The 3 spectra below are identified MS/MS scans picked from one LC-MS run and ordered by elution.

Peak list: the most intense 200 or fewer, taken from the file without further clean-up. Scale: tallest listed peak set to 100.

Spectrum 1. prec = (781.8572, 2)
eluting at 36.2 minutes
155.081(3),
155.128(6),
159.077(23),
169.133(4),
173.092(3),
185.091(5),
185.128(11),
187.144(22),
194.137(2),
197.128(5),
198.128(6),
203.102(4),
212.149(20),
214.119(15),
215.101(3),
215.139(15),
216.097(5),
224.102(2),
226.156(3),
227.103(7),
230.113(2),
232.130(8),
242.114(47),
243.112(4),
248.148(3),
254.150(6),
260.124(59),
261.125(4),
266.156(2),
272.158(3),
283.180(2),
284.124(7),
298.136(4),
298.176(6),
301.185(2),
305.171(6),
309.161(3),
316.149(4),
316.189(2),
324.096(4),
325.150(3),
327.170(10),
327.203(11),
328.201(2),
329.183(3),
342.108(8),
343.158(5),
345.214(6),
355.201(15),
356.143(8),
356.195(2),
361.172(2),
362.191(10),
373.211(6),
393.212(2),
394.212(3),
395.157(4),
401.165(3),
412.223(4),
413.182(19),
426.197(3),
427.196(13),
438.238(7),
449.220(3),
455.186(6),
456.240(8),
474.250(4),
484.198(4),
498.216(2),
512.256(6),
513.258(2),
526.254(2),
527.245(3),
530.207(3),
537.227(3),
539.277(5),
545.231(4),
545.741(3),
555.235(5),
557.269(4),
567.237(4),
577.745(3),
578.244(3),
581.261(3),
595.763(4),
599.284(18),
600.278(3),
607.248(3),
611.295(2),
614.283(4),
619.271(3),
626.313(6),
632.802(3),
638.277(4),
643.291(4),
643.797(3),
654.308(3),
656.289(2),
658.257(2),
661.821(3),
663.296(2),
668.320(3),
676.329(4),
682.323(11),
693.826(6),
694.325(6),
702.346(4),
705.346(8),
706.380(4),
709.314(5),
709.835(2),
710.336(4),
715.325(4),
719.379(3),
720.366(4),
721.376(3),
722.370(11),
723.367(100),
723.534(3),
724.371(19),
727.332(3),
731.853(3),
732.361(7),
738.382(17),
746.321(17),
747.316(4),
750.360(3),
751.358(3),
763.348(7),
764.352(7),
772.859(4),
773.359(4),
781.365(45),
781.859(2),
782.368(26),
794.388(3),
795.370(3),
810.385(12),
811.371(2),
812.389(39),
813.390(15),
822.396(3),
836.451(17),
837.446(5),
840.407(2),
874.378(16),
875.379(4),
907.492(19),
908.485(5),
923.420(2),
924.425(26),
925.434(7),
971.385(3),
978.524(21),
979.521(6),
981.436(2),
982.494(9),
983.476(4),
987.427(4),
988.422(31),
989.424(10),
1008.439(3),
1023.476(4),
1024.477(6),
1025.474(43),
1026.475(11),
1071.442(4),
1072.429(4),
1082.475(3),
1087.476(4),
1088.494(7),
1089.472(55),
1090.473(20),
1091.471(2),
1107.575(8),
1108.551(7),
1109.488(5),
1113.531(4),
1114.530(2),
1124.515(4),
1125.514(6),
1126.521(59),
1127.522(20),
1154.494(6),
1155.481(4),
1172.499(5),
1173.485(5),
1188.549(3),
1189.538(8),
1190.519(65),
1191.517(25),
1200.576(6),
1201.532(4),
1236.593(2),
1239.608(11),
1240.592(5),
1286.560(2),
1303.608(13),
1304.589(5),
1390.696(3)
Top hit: TGTLTTNQM[+15.9949]SVC[+125.0477]R[+10.0083], 90%
Peak annotations: b2 at 159.08 | y1 at 185.13 | a3 at 232.13 | b3-H2O at 242.11 | b3 at 260.12 | b3+i at 261.13 | internal-TLT-H2O at 298.18 | internal-TLT at 316.19 | a4 at 345.21 | b4-H2O at 355.20 | b4 at 373.21 | y2 at 413.18 | b5-H2O at 456.24 | b5 at 474.25 | y3 at 512.26 | y3+i at 513.26 | y8^2 at 545.23 | y9^2 at 595.76 | y4 at 599.28 | y10-H2O^2 at 643.29 | y10-H2O^2+i at 643.80 | y5-CH4SO at 682.32 | y11-H2O^2 at 693.83 | y11-H2O^2+i at 694.33 | y5 at 746.32 | precursor-H2O^2 at 772.86 | precursor-NH3^2 at 773.36 | precursor^2 at 781.86 | y6-CH4SO at 810.39 | y6 at 874.38 | y6+i at 875.38 | y7-CH4SO at 924.43 | y7-CH4SO+i at 925.43 | y7-NH3 at 971.39 | y7 at 988.42 | y7+i at 989.42 | y8-CH4SO at 1025.47 | y8-CH4SO+i at 1026.48 | y8 at 1089.47 | y8+i at 1090.47 | y8+2i at 1091.47 | y9-CH4SO at 1126.52 | y9-CH4SO+i at 1127.52 | y9-H2O at 1172.50 | y9-NH3 at 1173.49 | y9 at 1190.52 | y9+i at 1191.52 | y10-CH4SO at 1239.61 | y10-NH3 at 1286.56 | y10 at 1303.61

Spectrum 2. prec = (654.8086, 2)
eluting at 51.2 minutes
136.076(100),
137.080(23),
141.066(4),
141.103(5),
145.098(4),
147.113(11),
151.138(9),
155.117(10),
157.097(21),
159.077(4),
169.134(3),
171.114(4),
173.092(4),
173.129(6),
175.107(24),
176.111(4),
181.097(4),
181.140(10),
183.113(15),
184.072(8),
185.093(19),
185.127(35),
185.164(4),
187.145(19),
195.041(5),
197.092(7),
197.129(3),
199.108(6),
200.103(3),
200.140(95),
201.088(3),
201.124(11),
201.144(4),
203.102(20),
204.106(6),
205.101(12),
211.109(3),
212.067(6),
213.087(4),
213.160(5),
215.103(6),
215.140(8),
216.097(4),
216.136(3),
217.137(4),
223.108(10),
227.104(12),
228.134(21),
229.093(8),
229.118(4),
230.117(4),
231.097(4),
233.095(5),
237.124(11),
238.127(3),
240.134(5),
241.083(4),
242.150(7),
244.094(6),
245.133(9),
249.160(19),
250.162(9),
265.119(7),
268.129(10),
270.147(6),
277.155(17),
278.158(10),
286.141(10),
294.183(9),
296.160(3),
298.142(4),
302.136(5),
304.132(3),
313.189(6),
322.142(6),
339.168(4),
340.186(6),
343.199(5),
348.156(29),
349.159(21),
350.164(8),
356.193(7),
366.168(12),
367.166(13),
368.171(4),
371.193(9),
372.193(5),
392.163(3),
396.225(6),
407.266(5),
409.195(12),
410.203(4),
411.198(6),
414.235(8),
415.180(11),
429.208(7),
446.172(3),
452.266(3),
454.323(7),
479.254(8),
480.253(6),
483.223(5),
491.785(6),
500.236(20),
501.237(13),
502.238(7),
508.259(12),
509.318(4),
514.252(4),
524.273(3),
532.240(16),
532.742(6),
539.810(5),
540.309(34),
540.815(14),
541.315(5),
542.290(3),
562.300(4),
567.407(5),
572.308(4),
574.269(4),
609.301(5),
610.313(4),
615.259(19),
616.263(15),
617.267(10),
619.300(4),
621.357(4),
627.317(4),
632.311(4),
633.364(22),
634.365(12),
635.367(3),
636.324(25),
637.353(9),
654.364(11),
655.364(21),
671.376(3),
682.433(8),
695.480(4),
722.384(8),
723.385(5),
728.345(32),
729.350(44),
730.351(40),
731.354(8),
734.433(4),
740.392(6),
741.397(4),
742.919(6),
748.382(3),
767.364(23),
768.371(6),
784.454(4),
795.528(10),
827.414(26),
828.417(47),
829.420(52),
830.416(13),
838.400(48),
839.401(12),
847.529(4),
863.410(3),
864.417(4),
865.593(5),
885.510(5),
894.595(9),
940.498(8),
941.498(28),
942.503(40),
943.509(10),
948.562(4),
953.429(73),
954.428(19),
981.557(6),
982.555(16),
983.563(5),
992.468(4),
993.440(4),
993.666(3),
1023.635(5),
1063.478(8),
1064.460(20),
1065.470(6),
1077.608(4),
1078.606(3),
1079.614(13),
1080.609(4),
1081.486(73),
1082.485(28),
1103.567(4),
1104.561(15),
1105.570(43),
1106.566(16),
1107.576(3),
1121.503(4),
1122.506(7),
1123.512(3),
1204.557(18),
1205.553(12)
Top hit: NLQDAMQVC[+125.0477]R[+6.0201], 90%
Peak annotations: y1 at 181.14 | a2 at 200.14 | a2+i at 201.14 | b2-NH3 at 211.11 | b2 at 228.13 | b3-NH3 at 339.17 | b3 at 356.19 | y2 at 409.20 | y2+i at 410.20 | internal-QDAM at 446.17 | y3 at 508.26 | y8-H2O^2 at 532.24 | y8-H2O^2+i at 532.74 | y4-NH3 at 619.30 | y4 at 636.32 | y5 at 767.36 | y5+i at 768.37 | y6 at 838.40 | y6+i at 839.40 | y7 at 953.43 | y7+i at 954.43 | y8-H2O at 1063.48 | y8-NH3 at 1064.46 | y8-NH3+i at 1065.47 | y8 at 1081.49 | y8+i at 1082.49

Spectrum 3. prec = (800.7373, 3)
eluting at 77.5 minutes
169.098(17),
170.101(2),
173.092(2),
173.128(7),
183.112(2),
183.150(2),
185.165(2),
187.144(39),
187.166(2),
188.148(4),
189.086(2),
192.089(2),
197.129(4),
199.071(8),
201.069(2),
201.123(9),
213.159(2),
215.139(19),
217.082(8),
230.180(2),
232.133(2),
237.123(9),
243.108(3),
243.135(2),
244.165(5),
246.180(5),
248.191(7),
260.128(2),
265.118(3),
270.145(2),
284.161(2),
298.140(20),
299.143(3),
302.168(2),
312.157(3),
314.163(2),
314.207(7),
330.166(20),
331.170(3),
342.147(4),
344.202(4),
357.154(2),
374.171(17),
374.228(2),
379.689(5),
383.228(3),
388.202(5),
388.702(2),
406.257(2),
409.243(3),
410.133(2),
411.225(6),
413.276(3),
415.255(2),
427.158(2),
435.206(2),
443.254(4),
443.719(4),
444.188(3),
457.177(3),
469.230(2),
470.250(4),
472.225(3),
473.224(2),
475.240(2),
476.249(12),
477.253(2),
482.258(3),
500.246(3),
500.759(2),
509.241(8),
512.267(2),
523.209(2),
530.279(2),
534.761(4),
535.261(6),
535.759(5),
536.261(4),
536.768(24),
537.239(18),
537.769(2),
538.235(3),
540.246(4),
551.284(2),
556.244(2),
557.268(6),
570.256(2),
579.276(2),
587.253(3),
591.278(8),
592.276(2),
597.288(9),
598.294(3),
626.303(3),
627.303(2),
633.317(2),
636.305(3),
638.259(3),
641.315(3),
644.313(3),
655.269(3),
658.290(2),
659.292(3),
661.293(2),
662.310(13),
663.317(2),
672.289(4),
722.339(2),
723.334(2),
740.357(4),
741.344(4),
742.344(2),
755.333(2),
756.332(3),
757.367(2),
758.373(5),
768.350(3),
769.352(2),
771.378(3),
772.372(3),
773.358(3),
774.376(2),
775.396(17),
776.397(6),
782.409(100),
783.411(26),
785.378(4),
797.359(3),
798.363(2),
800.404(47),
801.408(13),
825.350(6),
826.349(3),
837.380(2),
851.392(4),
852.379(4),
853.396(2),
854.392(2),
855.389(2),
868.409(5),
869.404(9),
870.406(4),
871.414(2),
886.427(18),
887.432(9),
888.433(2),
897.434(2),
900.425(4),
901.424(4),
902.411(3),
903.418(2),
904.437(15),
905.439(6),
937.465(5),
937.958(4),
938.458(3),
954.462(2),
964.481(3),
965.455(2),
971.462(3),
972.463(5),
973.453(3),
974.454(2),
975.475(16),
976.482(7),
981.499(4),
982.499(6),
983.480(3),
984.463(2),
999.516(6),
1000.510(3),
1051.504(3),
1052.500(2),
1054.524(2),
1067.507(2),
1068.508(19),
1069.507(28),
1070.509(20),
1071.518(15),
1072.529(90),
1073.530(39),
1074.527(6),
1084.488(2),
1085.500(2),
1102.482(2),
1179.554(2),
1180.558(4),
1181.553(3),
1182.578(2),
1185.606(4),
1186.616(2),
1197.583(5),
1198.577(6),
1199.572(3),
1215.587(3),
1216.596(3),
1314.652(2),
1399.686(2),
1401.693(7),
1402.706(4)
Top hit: TLDLSNNQLSEIPAELADC[+125.0477]PK[+4.0251], 90%
Peak annotations: internal-PA at 169.10 | internal-PA+i at 170.10 | internal-LS-CO at 173.13 | internal-LS-H2O at 183.11 | a2 at 187.14 | a2+i at 188.15 | internal-SE-CO at 189.09 | b2-H2O at 197.13 | internal-SE-H2O at 199.07 | internal-LS at 201.12 | b2 at 215.14 | internal-SE at 217.08 | y2-H2O at 230.18 | internal-NQ at 243.11 | internal-EI at 243.14 | y2 at 248.19 | internal-PAE at 298.14 | internal-PAE+i at 299.14 | a3 at 302.17 | b3-H2O at 312.16 | b3 at 330.17 | b3+i at 331.17 | internal-NNQ at 357.15 | y6-NH3^2 at 379.69 | y6^2 at 388.20 | y6^2+i at 388.70 | internal-EIPA at 411.23 | a4 at 415.26 | b4 at 443.25 | y7-H2O^2 at 443.72 | y3 at 476.25 | y3+i at 477.25 | internal-PAELA at 482.26 | b5-H2O at 512.27 | b5 at 530.28 | y9^2 at 536.77 | y4 at 591.28 | y4+i at 592.28 | internal-PAELAD at 597.29 | internal-PAELAD+i at 598.29 | y5 at 662.31 | y5+i at 663.32 | b7-H2O at 740.36 | b7-NH3 at 741.34 | b7-NH3+i at 742.34 | b7 at 758.37 | y6 at 775.40 | y6+i at 776.40 | b8-H2O at 868.41 | b8-NH3 at 869.40 | b8-NH3+i at 870.41 | b8-NH3+2i at 871.41 | b8 at 886.43 | b8+i at 887.43 | b8+2i at 888.43 | y7 at 904.44 | y7+i at 905.44 | y8 at 975.48 | y8+i at 976.48 | b9-H2O at 981.50 | b9 at 999.52 | b9+i at 1000.51 | y9-H2O at 1054.52 | b10-NH3 at 1069.51 | b10-NH3+i at 1070.51 | b10-NH3+2i at 1071.52 | y9 at 1072.53 | y9+i at 1073.53 | y9+2i at 1074.53 | y10 at 1185.61 | y10+i at 1186.62 | b11-H2O at 1197.58 | b11-H2O+i at 1198.58 | b11-H2O+2i at 1199.57 | b11 at 1215.59 | b11+i at 1216.60 | y11 at 1314.65 | y12 at 1401.69 | y12+i at 1402.71

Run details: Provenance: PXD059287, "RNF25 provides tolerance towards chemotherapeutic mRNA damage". The sample comes from Homo sapiens. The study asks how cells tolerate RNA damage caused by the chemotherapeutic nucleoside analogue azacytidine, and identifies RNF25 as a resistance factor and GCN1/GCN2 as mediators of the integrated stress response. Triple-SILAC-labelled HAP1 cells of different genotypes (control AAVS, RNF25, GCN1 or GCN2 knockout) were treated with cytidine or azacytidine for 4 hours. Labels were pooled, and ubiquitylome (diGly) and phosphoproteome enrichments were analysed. Recorded for this sample: strain: HAP1; material: cells; dose: 5 µM; time: 4 hours; extract: diGly (ubiquitin remnant) peptide enrichment. The digesting enzyme was trypsin. Which instrument and fragmentation? Q Exactive Plus and HCD.